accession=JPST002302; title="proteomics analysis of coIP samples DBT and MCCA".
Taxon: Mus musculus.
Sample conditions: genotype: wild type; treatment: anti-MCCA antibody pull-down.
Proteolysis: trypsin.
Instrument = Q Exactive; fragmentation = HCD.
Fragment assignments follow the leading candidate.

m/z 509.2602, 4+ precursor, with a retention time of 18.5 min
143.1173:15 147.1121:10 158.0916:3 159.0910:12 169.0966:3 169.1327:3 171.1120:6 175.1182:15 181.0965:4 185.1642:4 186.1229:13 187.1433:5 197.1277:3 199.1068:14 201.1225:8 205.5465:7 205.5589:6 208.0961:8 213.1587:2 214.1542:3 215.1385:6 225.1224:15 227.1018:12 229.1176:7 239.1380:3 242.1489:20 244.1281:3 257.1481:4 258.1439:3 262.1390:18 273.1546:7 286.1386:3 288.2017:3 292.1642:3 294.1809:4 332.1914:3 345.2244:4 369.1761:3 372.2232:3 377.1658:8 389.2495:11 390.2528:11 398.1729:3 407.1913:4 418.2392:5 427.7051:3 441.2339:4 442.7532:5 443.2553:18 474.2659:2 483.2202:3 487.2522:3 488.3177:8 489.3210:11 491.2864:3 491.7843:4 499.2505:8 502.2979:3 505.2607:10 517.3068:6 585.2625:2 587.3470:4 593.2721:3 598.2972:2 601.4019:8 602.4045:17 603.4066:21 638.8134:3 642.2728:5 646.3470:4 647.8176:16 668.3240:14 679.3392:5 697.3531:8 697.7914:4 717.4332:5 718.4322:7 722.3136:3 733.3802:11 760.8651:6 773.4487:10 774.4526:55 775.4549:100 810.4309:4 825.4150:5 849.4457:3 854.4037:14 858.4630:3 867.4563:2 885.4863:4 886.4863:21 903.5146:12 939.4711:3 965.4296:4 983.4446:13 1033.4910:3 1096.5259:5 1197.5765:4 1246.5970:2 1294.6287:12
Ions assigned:
147.1121 y1 +K
262.1390 y2 +D
377.1658 y3 +D
505.2607 y4 +K
668.3240 y5 +Y
854.4037 y6 +W
427.7051 y6^2+
983.4446 y7 +E
1096.5259 y8 +I
1197.5765 y9 +T
1294.6287 y10 +P
647.8176 y10^2+
760.8651 y12^2+ +PE
598.2972 y15^3+ +SGK
242.1489 b3 +AGI
244.1281 y2-H2O
487.2522 y4-H2O
965.4296 y7-H2O
483.2202 y7-H2O^2+
638.8134 y10-H2O^2+
214.1542 a3
258.1439 internal GIS
273.1546 internal SGK
407.1913 internal YKD
441.2339 internal EPTI
593.2721 internal WYKD
159.0910 immonium W
Putative peptide: AGISGKPEPTIEWYKDDK (prob. 99%)
Mods: none | Cleavages seen: 12 of 17 | Source protein: Titin (Ttn, A2ASS6) | Position in protein: 28683-28700
Probable second peptide in the scan: LQGDLVTIR, charge 2, m/z 507.80; its peaks: y1 175.1182, y2 288.2017, y3 389.2495, y4 488.3177, y5 601.4019, y7 773.4487